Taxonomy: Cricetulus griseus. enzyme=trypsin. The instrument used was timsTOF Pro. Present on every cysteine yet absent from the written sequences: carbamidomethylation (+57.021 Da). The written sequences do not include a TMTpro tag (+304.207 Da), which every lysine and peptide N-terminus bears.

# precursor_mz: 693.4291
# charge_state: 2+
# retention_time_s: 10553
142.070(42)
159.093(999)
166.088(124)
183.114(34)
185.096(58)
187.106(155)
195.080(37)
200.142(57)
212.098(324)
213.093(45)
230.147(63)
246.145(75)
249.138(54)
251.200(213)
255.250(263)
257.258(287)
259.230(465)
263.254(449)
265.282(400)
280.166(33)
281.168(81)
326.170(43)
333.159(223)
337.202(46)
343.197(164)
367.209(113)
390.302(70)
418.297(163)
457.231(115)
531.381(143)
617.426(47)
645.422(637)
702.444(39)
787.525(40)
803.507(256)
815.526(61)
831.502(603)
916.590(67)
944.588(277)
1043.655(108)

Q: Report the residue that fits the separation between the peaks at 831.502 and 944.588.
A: The residue mass of leucine or isoleucine (L/I) is 113.084, which matches the gap of 113.086.

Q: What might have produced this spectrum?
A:
1) ILNWIVPNL	0.99

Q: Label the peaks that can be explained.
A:
159.093	imm W
645.422	b3
831.502	b4
944.588	b5
803.507	a4
343.197	y3
418.297	b1
531.381	b2
1043.655	b6
246.145	y2
390.302	a1
916.590	a5
617.426	a3
326.170	y3-17

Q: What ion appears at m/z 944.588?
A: mz=944.588; ion=b5; description=the first 5 residues (ILNWI), charge 1+

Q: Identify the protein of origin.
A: Mitochondrial carnitine/acylcarnitine carrier protein (Slc25a20, G3IB81), residues 293 to 301.

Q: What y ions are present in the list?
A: y2 and y3.